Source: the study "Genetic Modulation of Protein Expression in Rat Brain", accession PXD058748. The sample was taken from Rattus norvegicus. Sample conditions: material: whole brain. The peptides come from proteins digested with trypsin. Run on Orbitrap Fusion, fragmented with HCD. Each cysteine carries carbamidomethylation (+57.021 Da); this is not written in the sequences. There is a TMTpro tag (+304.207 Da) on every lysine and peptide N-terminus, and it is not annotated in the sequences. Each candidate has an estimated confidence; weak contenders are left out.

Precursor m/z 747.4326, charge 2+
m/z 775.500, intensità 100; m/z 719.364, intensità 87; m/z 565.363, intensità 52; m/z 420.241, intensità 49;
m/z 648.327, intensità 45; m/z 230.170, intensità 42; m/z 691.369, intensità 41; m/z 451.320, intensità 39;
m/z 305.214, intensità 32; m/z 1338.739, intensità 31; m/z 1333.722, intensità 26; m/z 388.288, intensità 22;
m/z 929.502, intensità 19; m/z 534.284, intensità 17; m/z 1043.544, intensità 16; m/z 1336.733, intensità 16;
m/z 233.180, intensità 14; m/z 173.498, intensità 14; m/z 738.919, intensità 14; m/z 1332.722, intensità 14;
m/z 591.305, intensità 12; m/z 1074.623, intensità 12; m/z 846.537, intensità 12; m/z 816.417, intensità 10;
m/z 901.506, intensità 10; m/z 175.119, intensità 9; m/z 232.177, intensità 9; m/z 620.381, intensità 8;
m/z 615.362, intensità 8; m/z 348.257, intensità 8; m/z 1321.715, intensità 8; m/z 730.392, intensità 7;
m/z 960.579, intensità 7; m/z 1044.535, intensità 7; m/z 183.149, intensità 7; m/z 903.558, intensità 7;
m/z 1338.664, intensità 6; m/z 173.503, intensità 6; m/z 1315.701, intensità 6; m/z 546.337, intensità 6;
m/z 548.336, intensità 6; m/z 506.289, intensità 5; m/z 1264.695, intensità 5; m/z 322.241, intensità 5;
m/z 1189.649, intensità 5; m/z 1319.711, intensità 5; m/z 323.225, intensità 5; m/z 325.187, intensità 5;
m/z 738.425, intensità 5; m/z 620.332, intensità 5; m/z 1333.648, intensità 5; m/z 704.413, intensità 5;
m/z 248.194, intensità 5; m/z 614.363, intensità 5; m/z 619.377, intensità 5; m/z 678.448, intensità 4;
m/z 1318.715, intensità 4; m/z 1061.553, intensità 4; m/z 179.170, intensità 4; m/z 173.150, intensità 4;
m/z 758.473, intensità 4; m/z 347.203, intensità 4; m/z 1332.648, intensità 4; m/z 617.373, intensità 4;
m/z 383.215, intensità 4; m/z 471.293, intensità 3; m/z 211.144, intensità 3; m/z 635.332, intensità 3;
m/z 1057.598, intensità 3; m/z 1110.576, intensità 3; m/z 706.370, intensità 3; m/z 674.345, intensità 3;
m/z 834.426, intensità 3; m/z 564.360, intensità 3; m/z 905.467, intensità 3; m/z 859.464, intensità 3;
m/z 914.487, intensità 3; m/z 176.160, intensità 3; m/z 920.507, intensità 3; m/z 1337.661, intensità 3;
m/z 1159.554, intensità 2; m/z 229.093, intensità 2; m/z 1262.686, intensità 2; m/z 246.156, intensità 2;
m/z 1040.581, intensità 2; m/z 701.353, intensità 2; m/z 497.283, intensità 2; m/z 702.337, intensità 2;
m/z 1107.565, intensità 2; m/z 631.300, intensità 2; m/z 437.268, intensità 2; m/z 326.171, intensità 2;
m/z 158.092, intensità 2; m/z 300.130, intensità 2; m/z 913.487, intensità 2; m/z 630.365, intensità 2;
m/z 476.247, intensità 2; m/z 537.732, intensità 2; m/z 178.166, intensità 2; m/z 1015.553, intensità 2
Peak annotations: y1 = 451.320 | y2 = 565.363 | y3 = 678.448 | y4 = 775.500 | y5 = 846.537 | y6 = 903.558 | y7 = 960.579 | y8 = 1074.623 | b1 = 420.241 | b2 = 534.284 | b3 = 591.305 | b4 = 648.327 | b5 = 719.364 | b6 = 816.417 | b7 = 929.502 | b8 = 1043.544 | y2-NH3 = 548.336 | y4-NH3 = 758.473 | y8-NH3 = 1057.598 | b4-NH3 = 631.300 | b5-H2O = 701.353 | b5-NH3 = 702.337 | a2 = 506.289 | a4 = 620.332 | a5 = 691.369 | a7 = 901.506 | a8 = 1015.553 | prec-H2O²⁺ = 738.425 | prec-NH3²⁺ = 738.919 | internal PI-CO = 183.149 | internal PI = 211.144 | internal NGG = 229.093 | internal NGGA = 300.130 | internal PIN = 325.187 | whole tag = 305.214
Sequence: DNGGAPINK
P(correct): 99%
Other contenders: none found
Molecular formula: C52[13C]14H110N14[15N]4O20
Monoisotopic mass: 1492.8495 Da
Cleavages seen: 8 of 8
Protein: Fibronectin type III domain containing 3a (Fndc3a, A0A8I6AXU9)
Protein positions: 610-618
Species: Rattus norvegicus